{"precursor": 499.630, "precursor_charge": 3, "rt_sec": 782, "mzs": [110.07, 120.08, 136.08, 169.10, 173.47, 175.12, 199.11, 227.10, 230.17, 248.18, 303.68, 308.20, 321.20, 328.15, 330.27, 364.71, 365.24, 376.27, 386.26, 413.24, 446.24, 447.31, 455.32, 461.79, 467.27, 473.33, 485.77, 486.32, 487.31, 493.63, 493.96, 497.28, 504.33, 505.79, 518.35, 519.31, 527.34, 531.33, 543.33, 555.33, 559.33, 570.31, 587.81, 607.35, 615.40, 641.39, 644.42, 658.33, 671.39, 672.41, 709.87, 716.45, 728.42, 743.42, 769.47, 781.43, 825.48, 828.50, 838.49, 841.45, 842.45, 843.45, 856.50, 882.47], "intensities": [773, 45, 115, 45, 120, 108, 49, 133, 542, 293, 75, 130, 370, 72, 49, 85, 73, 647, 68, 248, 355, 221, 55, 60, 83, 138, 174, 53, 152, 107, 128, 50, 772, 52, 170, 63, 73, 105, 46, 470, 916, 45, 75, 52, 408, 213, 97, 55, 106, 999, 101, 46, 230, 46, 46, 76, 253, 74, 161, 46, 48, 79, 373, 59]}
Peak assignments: 376.27 is y1 +K(tmt) | 504.33 is y2 +Q | 641.39 is y3 +H | 321.20 is y3 2+ | 728.42 is y4 +S | 364.71 is y4 2+ | 825.48 is y5 +P | 413.24 is y5 2+ | 446.24 is b2 +(tmt)-SE | 559.33 is b3 +L | 672.41 is b4 +L | 769.47 is b5 +P | 856.50 is b6 +S | 497.28 is b7 2+ +H | 486.32 is y2-H2O | 487.31 is y2-NH3 | 838.49 is b6-H2O | 531.33 is a3 | 644.42 is a4 | 828.50 is a6 | 493.63 is parent-H2O 3+ | 493.96 is parent-NH3 3+ | 110.07 is imm H | 230.17 is cleaved tag
Possible identities:
1) (tmt)-SELLPSHQK(tmt), probability 0.99
Bonds covered: 7 of 8; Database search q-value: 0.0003; Source protein: Elongation factor 3 (CTHT_0030910, G0S468); Species: Chaetomium thermophilum

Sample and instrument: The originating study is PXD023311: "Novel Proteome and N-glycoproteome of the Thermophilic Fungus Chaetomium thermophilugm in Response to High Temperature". The origin of the sample is Thermochaetoides thermophila. Sample conditions: strain: CGMCC 3.17990; material: mycelium; medium: CCM medium; time: 3 days growth; temperature: 30, 50 and 55 °C mixed in one TMT set; fraction: 8. Peptides were generated by digestion with trypsin. Which instrument and fragmentation? Q Exactive Plus and HCD.